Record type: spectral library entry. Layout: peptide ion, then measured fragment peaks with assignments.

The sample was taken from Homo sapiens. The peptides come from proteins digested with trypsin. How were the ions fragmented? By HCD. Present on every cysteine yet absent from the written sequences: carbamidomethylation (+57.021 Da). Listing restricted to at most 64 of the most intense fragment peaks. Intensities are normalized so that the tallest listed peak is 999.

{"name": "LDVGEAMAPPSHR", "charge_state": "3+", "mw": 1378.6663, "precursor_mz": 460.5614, "mzs": [593.318, 629.291, 120.081, 496.264, 297.162, 175.119, 157.134, 129.103, 147.113, 136.076, 569.250, 110.072, 235.108, 664.355, 130.087, 736.356, 229.119, 258.109, 201.124, 102.056, 640.290, 498.214, 742.374, 104.054, 183.113, 199.181, 187.072, 672.356, 185.129, 795.398, 175.088, 101.072, 258.145, 197.129, 589.318, 586.339, 248.636, 141.103, 185.165, 169.098, 187.108, 143.118, 335.150, 866.441, 425.222, 112.088, 371.202, 585.293, 559.312, 514.262, 200.140, 510.785, 129.066, 115.087, 157.097, 201.088, 599.325, 813.401, 187.145, 203.085, 419.205, 286.142, 158.093, 215.140], "intensities": [999, 674, 616, 559, 557, 548, 517, 471, 437, 345, 344, 309, 280, 279, 268, 266, 257, 256, 251, 243, 241, 221, 205, 204, 176, 162, 148, 147, 145, 143, 126, 125, 125, 118, 115, 111, 107, 105, 100, 99, 99, 98, 93, 90, 89, 89, 89, 88, 87, 86, 86, 83, 83, 81, 79, 79, 77, 77, 76, 75, 72, 71, 71, 70], "ann": ["y5", "", "", "y4", "y5 2+", "y1", "", "", "", "", "", "imm. H", "", "y6", "", "", "b2", "int GEA", "a2", "imm. E", "", "", "", "imm. M", "", "", "", "", "", "y7", "", "", "", "", "", "", "y4 2+", "", "", "", "", "", "", "y8", "", "imm. R-NH3", "", "b6", "", "", "", "", "", "", "", "", "", "", "", "", "int PPSH", "int VGE", "y1-NH3", ""]}
Assignment confidence: confident

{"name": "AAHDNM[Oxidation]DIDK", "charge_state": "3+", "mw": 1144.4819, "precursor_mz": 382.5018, "mzs": [523.275, 262.141, 84.082, 86.097, 129.103, 147.113, 196.145, 197.129, 214.156, 110.072, 175.120, 130.087, 201.124, 200.140, 115.087, 374.202, 537.294, 84.045, 224.139, 373.710, 88.040, 253.628, 426.222, 509.212, 274.118, 296.628, 312.180, 375.225, 490.254, 506.251, 536.225, 129.067, 101.072, 288.116, 226.119, 282.631, 253.094, 158.093, 492.184, 183.113, 209.103, 244.131, 395.169, 143.082, 242.151, 133.044, 112.088, 366.183, 269.151, 280.142, 141.103, 141.066, 470.216, 388.171, 157.061, 245.113, 169.134, 244.165, 212.104, 313.812, 143.118, 102.056, 562.322, 166.087], "intensities": [999, 691, 541, 438, 414, 414, 388, 377, 365, 364, 348, 306, 231, 170, 170, 153, 136, 127, 126, 124, 122, 111, 110, 110, 107, 104, 103, 97, 96, 88, 84, 81, 75, 73, 68, 67, 66, 65, 64, 61, 60, 60, 59, 59, 57, 56, 54, 53, 51, 50, 48, 48, 46, 45, 45, 45, 44, 44, 43, 43, 42, 42, 39, 39], "ann": ["", "y2", "imm. K-NH3", "imm. L/I", "y1-H2O", "y1", "", "", "", "imm. H", "", "y1-NH3", "", "", "a2", "", "", "", "", "", "imm. D", "", "", "b5", "", "", "", "y3", "y4", "", "", "", "", "", "", "", "", "", "b5-NH3", "", "", "y2-H2O", "b4", "b2", "", "", "", "", "", "b3", "", "", "", "", "", "y2-NH3", "", "", "", "", "", "", "", ""]}
Assignment confidence: confident

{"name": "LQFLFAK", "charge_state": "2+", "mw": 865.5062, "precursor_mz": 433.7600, "mzs": [86.097, 120.081, 72.082, 70.066, 317.033, 131.118, 233.166, 365.220, 84.082, 129.103, 147.113, 218.151, 175.120, 261.161, 625.373, 242.150, 607.348, 130.087, 84.045, 225.124, 155.082, 302.151, 102.055, 69.071, 408.229, 136.076, 201.124, 299.029, 199.181, 112.088, 478.300, 143.118, 177.103, 87.056, 754.421, 208.097, 271.034, 736.408, 213.062, 101.072, 368.216, 110.072, 235.110, 294.182, 87.080, 236.035, 314.173, 173.129, 88.040, 330.184, 346.186, 494.264, 74.061, 104.054, 372.195, 130.066, 389.217, 301.926, 200.140, 475.231, 158.093, 290.119], "intensities": [999, 265, 125, 119, 112, 102, 96, 77, 77, 75, 68, 68, 63, 61, 59, 53, 40, 40, 38, 37, 36, 34, 33, 32, 27, 26, 25, 25, 24, 23, 23, 23, 22, 22, 20, 20, 20, 19, 18, 17, 16, 16, 16, 16, 15, 15, 14, 14, 14, 13, 13, 12, 12, 12, 11, 11, 10, 10, 10, 10, 10, 10], "ann": ["imm. L/I", "imm. F", "", "", "", "", "int FL-CO", "y3", "imm. K-NH3", "y1-H2O", "y1", "y2", "", "int FL", "y5", "b2", "", "y1-NH3", "imm. Q-NH3", "b2-NH3", "", "", "", "", "int FLF", "", "y2-NH3", "", "", "", "y4", "", "", "", "", "", "", "y6-NH3", "", "imm. Q", "", "", "", "", "", "", "", "", "", "", "", "", "", "", "b3-NH3", "", "b3", "", "y2-H2O", "", "", ""]}
Assignment confidence: confident